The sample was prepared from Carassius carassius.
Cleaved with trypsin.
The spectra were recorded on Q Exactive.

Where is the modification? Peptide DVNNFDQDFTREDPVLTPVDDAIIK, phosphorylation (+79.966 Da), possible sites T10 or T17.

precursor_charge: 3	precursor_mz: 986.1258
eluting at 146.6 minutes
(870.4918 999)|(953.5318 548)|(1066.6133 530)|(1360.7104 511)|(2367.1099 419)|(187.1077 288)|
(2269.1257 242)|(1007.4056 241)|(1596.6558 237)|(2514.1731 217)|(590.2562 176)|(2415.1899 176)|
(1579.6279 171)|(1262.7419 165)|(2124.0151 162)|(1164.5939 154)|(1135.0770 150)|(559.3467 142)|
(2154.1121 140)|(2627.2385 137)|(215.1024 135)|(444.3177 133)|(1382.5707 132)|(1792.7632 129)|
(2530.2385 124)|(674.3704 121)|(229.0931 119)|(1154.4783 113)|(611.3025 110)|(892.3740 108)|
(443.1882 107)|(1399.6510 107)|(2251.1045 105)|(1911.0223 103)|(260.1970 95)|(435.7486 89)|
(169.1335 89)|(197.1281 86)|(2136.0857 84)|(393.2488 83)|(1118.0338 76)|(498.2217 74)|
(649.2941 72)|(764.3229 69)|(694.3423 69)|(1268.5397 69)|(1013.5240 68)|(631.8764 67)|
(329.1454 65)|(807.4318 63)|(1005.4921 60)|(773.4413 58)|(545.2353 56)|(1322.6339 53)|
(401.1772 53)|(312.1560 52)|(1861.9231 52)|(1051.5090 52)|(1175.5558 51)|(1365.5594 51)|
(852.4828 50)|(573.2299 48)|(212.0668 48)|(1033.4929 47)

The observation of y(10) at 1164.5939, y(12) at 1360.7104 and b(13) at 1596.6558 is consistent with T17 and inconsistent with T10. Site: T17. Peptide: DVNNFDQDFTREDPVLT(+79.97)PVDDAIIK.

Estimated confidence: 99%
Annotation:
- 169.1335: PV-CO internal
- 187.1077: a(2)
- 197.1281: PV internal
- 215.1024: b(2)
- 229.0931: NN internal
- 260.1970: y(2)
- 312.1560: DPV internal
- 329.1454: b(3)
- 401.1772: RED internal
- 435.7486: y(8)++
- 443.1882: b(4)
- 444.3177: y(4)
- 498.2217: PVDDA internal
- 559.3467: y(5)
- 573.2299: b(5)-NH3
- 590.2562: b(5)
- 611.3025: PVDDAI internal
- 631.8764: y(12)-H3PO4++
- 674.3704: y(6)
- 773.4413: y(7)
- 852.4828: y(8)-H2O
- 870.4918: y(8)
- 953.5318: y(9)-H3PO4
- 1013.5240: y(18)-H3PO4++
- 1033.4929: y(9)-H2O
- 1051.5090: y(9)
- 1066.6133: y(10)-H3PO4
- 1118.0338: y(19)-NH3++
- 1135.0770: y(20)-H3PO4++
- 1164.5939: y(10)
- 1175.5558: y(20)-NH3++
- 1262.7419: y(12)-H3PO4
- 1360.7104: y(12)
- 1579.6279: b(13)-NH3
- 1596.6558: b(13)
- 1792.7632: b(15)
- 1861.9231: y(16)
- 1911.0223: y(17)-H3PO4
- 2124.0151: y(18)
- 2154.1121: y(19)-H3PO4
- 2269.1257: y(20)-H3PO4
- 2367.1099: y(20)
- 2514.1731: y(21)
- 2530.2385: y(22)-H3PO4